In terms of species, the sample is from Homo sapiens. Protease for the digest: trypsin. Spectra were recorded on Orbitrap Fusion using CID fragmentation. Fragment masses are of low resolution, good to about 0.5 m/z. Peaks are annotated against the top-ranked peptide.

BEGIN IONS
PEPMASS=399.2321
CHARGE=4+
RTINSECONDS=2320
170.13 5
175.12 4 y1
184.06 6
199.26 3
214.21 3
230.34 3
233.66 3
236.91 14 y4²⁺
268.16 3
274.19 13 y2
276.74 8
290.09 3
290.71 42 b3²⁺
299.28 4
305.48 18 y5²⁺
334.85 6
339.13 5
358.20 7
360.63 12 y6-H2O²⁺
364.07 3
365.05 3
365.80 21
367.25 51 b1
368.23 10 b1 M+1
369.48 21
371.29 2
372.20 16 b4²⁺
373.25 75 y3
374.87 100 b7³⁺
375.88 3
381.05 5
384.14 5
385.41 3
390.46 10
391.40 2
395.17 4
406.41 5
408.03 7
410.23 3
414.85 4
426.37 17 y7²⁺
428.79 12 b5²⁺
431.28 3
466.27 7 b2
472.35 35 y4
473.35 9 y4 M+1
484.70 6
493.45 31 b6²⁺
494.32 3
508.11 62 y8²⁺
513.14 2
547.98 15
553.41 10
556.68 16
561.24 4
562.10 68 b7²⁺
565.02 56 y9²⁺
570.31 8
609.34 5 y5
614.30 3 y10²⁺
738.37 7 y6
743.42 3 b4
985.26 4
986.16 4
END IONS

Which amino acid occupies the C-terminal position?
That is arginine (R).

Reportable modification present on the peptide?
Yes. Present: a TMT 6/10/11-plex tag on the N-terminus.

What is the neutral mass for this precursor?
The value is 1592.899 Da, the product of (m/z − 1.00728) and 4.

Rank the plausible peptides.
{"(+229.16)-HVNYLEHVVVR": "99%"}

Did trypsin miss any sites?
Zero missed sites.